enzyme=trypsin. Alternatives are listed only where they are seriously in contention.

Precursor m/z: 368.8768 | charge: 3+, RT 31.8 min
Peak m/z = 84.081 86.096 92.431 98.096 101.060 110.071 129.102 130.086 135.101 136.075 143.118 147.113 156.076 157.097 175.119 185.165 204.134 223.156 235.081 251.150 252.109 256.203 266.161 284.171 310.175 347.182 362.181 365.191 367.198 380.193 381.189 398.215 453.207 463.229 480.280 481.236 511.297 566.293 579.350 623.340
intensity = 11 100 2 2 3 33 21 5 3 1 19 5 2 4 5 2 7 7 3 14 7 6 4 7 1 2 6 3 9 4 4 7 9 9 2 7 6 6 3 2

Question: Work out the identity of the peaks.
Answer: y1 147.113; y2 284.171; y3 398.215; y4 511.297; b2 251.150; b3 380.193; b4 481.236; y1-H2O 129.102; y1-NH3 130.086; y2-H2O 266.161; y3-NH3 381.189; b3-H2O 362.181; b4-H2O 463.229; a2 223.156; internal-NH 252.109; internal-LNH 365.191; immonium K-NH3 84.081; immonium L/I 86.096; immonium H 110.071

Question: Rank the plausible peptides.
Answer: HLETLLNHK
Posterior probability: 0.99
Other contenders: nothing close

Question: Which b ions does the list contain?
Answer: b2, b3 and b4.

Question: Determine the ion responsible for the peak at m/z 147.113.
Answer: The peak at m/z 147.113 belongs to y1, i.e. the last residue (K), charge 1+.